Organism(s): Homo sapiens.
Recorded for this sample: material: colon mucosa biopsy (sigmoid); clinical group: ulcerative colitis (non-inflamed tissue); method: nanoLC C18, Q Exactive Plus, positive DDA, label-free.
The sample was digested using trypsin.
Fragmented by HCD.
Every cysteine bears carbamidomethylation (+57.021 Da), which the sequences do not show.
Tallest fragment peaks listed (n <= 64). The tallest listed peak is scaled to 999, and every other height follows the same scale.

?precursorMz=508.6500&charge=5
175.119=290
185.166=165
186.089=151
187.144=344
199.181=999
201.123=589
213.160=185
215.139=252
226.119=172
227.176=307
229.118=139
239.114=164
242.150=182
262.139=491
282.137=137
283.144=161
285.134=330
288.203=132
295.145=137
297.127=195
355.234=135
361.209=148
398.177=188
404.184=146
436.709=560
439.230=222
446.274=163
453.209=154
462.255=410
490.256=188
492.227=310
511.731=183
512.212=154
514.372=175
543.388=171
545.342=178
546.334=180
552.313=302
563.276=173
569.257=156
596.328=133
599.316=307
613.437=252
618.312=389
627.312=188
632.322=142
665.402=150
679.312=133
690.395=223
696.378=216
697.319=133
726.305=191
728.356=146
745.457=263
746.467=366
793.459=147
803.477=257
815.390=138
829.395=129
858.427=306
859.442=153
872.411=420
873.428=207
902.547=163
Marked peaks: 262.139 y2 +DK, 361.209 y3 +V, 462.255 y4 +T, 599.316 y5 +H, 728.356 y6 +E, 815.390 y7 +S, 872.411 y8 +G, 436.709 y8^2, 227.176 b2 +LI, 355.234 b3 +Q, 627.312 b10^2, 492.227 y9-NH3^2, 618.312 b10-H2O^2, 199.181 a2, 453.209 internal-HTVD
Potential peptides:
1. LIQFHFHWGSLDGQGSEHTVDK selected as M+1 (prob. 0.90)
Mods: none
Elemental formula: C115H164N32O34
Explained intensity: 34%
Cleavages seen: 10 of 21
Protein: Carbonic anhydrase 2 (CA2, P00918)
Protein positions: 90-111
Taxon: Homo sapiens
Precursor neutral mass: 2538.214 Da (M+1 peak)
Order not fixed by the main ion series: F4-S10, L11-Q14, D21-K22